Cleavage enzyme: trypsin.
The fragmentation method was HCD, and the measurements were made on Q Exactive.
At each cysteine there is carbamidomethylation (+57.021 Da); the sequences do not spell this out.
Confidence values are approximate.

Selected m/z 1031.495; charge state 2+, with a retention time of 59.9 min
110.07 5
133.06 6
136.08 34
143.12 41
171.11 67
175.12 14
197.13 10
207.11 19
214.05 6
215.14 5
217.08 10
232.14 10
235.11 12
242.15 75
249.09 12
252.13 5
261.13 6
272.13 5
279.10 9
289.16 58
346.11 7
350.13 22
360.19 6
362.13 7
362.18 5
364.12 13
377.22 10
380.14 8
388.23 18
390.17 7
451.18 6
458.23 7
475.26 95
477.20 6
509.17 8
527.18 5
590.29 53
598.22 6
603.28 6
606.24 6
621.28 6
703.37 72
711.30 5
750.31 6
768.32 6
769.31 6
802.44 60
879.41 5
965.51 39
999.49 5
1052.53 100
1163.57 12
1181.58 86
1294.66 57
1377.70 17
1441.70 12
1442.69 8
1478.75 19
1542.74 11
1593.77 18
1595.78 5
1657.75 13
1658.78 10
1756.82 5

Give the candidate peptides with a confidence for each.
GIAYDTM[Oxidation]LESYVLDSVGGR
Probability: 99%

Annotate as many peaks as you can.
{"175.12": "y(1)", "232.14": "y(2)", "289.16": "y(3)", "388.23": "y(4)", "475.26": "y(5)", "590.29": "y(6)", "703.37": "y(7)", "802.44": "y(8)", "965.51": "y(9)", "1052.53": "y(10)", "1181.58": "y(11)", "1294.66": "y(12)", "1441.70": "y(13)", "1542.74": "y(14)", "171.11": "b(2)", "242.15": "b(3)", "621.28": "b(6)", "768.32": "b(7)", "272.13": "y(3)-NH3", "1163.57": "y(11)-H2O", "1377.70": "y(13)-CH4SO", "1478.75": "y(14)-CH4SO", "1593.77": "y(15)-CH4SO", "603.28": "b(6)-H2O", "750.31": "b(7)-H2O", "143.12": "a(2)", "999.49": "precursor-CH4SO(2+)", "207.11": "int AY-CO", "217.08": "int DT", "235.11": "int AY", "249.09": "int TM[Oxidation]", "261.13": "int M[Oxidation]L", "279.10": "int YD", "346.11": "int DTM[Oxidation]-H2O", "350.13": "int AYD", "362.13": "int YDT-H2O", "362.18": "int TM[Oxidation]L", "364.12": "int DTM[Oxidation]", "380.14": "int YDT", "390.17": "int M[Oxidation]LE", "451.18": "int AYDT", "477.20": "int DTM[Oxidation]L", "527.18": "int YDTM[Oxidation]", "136.08": "immonium Y"}

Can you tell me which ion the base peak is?
What appears at m/z 1052.53 is y(10), namely the last 10 residues (SYVLDSVGGR), charge 1+.